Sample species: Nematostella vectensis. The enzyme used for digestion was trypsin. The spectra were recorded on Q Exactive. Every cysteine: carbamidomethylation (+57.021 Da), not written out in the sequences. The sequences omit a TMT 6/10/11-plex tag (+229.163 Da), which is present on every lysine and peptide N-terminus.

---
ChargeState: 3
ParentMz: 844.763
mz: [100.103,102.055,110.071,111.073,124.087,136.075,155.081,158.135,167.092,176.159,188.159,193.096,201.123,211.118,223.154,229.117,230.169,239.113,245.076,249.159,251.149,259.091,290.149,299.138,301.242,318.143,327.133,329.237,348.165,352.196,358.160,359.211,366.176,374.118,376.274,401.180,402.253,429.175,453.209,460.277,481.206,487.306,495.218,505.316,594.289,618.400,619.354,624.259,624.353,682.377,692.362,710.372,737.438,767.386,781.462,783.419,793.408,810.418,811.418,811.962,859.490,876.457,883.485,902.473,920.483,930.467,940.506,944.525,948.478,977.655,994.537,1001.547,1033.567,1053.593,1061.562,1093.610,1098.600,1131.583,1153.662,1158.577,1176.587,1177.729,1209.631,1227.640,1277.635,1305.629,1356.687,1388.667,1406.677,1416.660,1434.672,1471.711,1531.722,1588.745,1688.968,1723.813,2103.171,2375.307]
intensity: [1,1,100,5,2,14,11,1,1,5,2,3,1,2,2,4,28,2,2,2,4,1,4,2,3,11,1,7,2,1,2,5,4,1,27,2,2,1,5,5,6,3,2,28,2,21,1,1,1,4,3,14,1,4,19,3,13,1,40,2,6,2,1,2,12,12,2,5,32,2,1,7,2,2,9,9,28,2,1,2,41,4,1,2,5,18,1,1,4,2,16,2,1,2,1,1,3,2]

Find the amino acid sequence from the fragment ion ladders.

The neutral mass calculated from the precursor m/z 844.763 and charge 3+ is 2531.267 Da.

y ladder, starting at 19.018 for water plus a proton, read from the C-terminus:
y1 376.274: +357.256 = K(+229.16)
y2 505.316: +129.042 = E
y3 618.400: +113.084 = L/I
y4 781.462: +163.062 = Y
y5 944.525: +163.063 = Y
y6 1001.547: +57.022 = G
y7 1098.600: +97.053 = P
y8 1227.640: +129.040 = E
y9 1356.687: +129.047 = E
y10 1471.711: +115.024 = D
From the last y ion to the intact peptide (MH+): 1060.56 = a stretch that the mass alone does not identify

b ions: N-terminus first, starting mass one proton (1.007):
b1 329.237: +328.230 = V with the terminal +229.16
b2 460.277: +131.040 = M
b4 710.372: +250.095 = perhaps S + Y (order unknown)
b5 811.418: +101.046 = T
b6 948.478: +137.060 = H
b7 1061.562: +113.084 = L/I
b8 1176.587: +115.025 = D
b9 1305.629: +129.042 = E
b10 1434.672: +129.043 = E
b11 1531.722: +97.050 = P
b12 1588.745: +57.023 = G

What the steps support is VM<gap 250.095>THLDEEPGYYLEK; they leave the rest open. Mass does not tell L from I, so L stands for either.

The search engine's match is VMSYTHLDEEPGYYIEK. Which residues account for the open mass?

SY accounts for the 250.095 gap (calc. 250.095).
Peptide mass: 2531.266 Da (calculated).

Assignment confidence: 99%
Marked peaks:
102.055  imm E
110.071  imm H
111.073  imm H isotope
136.075  imm Y
155.081  int(PG)
201.123  int(LD-CO)
211.118  int(TH-CO)
223.154  int(HL-CO)
229.117  int(LD)
230.169  tag ion
239.113  int(TH)
245.076  int(DE)
251.149  int(HL)
259.091  int(EE)
299.138  int(YY-CO)
301.242  a1
318.143  int(PGY)
327.133  int(YY)
329.237  b1
352.196  int(THL)
358.160  int(LDE)
366.176  int(HLD)
374.118  int(DEE)
376.274  y1
460.277  b2
481.206  int(PGYY)
487.306  y2-H2O
495.218  int(HLDE)
505.316  y2
594.289  int(PGYYI)
618.400  y3
682.377  a4
692.362  b4-H2O
710.372  b4
781.462  y4
783.419  a5
793.408  b5-H2O
811.418  b5
920.483  a6
930.467  b6-H2O
944.525  y5
948.478  b6
1001.547  y6
1033.567  a7
1061.562  b7
1098.600  y7
1158.577  b8-H2O
1176.587  b8
1209.631  y8-H2O
1227.640  y8
1277.635  a9
1305.629  b9
1356.687  y9
1406.677  a10
1416.660  b10-H2O
1434.672  b10
1471.711  y10
1531.722  b11
1588.745  b12